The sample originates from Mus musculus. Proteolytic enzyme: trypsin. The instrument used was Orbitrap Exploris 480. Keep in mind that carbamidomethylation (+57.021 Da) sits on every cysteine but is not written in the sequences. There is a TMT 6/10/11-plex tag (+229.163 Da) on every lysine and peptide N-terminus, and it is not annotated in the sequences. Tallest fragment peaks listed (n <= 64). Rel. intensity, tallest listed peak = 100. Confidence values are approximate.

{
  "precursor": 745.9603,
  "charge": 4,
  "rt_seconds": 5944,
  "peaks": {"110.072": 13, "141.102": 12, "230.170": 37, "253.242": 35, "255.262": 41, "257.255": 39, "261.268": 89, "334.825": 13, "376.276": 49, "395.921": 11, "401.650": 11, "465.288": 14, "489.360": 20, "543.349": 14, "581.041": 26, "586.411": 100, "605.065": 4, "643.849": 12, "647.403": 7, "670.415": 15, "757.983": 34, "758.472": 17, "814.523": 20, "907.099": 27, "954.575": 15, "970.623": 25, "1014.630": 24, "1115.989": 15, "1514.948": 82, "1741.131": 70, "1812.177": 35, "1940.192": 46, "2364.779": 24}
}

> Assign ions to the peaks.
376.28 y1 +K, 489.36 y2 +L, 586.41 y3 +P, 954.58 y7, 465.29 b4++, 1514.95 b7 +IKD, 757.98 b7++, 814.52 b8++ +I, 543.35 b8+++, 1741.13 b9 +L, 581.04 b9+++, 1812.18 b10 +A, 1940.19 b11 +Q, 970.62 b11++, 647.40 b11+++, 230.17 whole tag

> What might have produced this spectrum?
1. KVNEIKDILAQSPAAEPLK, 99%

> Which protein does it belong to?
Laminin subunit beta-1 (Lamb1, P02469), residues 1226 to 1244.

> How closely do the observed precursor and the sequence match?
We calculate m/z 745.9609, so the error is -0.8 ppm.

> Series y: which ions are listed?
y1, y2, y3 and y7.

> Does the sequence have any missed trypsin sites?
Missed cleavage count: 2; located after K1 and K6.